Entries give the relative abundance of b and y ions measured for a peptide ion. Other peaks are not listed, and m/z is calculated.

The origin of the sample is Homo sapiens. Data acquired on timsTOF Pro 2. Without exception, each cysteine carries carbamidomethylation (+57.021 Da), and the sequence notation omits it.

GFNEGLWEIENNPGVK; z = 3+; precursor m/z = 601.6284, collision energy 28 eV
303.20;24% = y3
379.20;58% = y7^2
400.26;43% = y4
435.74;40% = y8^2
448.18;37% = b4
514.30;33% = y5
593.30;37% = y10^2
618.29;5% = b6
628.34;96% = y6
757.38;100% = y7
799.89;30% = y14^2
804.37;23% = b7
870.47;26% = y8
933.41;27% = b8
999.51;24% = y9
1046.49;37% = b9
1185.59;26% = y10
1355.70;16% = y12

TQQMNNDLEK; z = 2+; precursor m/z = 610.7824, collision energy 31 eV
230.11;56% = b2
276.16;30% = y2
358.17;33% = b3
389.24;11% = y3
489.21;24% = b4
603.26;13% = b5
618.31;39% = y5
717.30;25% = b6
732.35;79% = y6
832.33;6% = b7
863.39;81% = y7
991.45;100% = y8
1119.51;5% = y9

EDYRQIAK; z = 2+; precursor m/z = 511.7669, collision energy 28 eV
218.15;54% = y2
331.23;80% = y3
459.29;60% = y4
564.24;58% = b4
615.39;90% = y5
692.30;90% = b5
778.46;22% = y6
805.38;100% = b6
876.42;98% = b7
893.48;11% = y7

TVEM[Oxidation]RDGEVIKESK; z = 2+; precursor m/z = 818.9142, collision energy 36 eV
363.19;74% = y3
491.28;91% = y4
604.37;14% = y5
633.30;62% = b5
748.33;88% = b6
889.50;100% = y8
1004.53;33% = y9
1033.46;27% = b9
1146.55;63% = b10

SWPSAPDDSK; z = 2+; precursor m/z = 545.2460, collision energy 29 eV
274.12;12% = b2
349.17;9% = y3
371.17;6% = b3
464.20;9% = y4
561.25;14% = y5
632.29;16% = y6
719.32;33% = y7
816.37;100% = y8
1002.45;5% = y9

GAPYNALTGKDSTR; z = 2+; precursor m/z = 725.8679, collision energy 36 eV
503.22;13% = b5
606.32;100% = y5
663.34;53% = y6
764.39;43% = y7
877.47;73% = y8
948.51;84% = y9
1062.55;72% = y10

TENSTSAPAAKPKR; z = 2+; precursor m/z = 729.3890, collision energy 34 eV
231.10;93% = b2
400.27;55% = y3
432.17;64% = b4
533.22;56% = b5
599.40;74% = y5
620.25;77% = b6
670.44;100% = y6
691.29;64% = b7
767.49;36% = y7
788.34;89% = b8
838.53;86% = y8
925.56;51% = y9
930.42;13% = b10
1026.61;26% = y10
1058.51;41% = b11
1113.64;54% = y11
1227.68;70% = y12
1283.66;16% = b13

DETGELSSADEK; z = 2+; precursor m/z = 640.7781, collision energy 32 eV
245.08;30% = b2
346.12;45% = b3
391.18;24% = y3
403.15;13% = b4
462.22;40% = y4
532.19;93% = b5
549.25;64% = y5
636.28;96% = y6
645.27;12% = b6
732.30;14% = b7
749.37;64% = y7
878.41;49% = y8
890.37;21% = b9
935.43;100% = y9
1036.48;48% = y10
1134.44;10% = b11